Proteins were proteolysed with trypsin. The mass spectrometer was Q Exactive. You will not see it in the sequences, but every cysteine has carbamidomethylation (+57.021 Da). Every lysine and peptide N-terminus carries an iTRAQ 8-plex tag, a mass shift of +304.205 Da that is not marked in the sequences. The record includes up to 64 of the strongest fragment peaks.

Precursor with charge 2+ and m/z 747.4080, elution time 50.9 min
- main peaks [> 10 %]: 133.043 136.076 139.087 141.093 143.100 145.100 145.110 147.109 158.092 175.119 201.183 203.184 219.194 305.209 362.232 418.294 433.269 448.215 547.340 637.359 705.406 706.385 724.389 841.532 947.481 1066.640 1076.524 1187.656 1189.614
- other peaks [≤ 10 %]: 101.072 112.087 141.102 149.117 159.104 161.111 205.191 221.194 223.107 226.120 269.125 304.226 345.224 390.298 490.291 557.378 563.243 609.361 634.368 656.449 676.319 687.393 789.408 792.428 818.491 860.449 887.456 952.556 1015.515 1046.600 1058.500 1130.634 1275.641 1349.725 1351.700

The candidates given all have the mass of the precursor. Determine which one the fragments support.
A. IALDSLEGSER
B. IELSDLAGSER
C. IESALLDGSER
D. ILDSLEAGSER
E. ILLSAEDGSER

Selected: C, IESALLDGSER.

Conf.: 99%
Assigned peaks: 175.119 (y1), 448.215 (y4), 563.243 (y5), 676.319 (y6), 789.408 (y7), 860.449 (y8), 947.481 (y9), 1076.524 (y10), 418.294 (b1), 547.340 (b2), 634.368 (b3), 705.406 (b4), 818.491 (b5), 1046.600 (b7), 158.092 (y1-17), 1058.500 (y10-18), 687.393 (b4-18), 390.298 (a1), 112.087 (imm(R-17))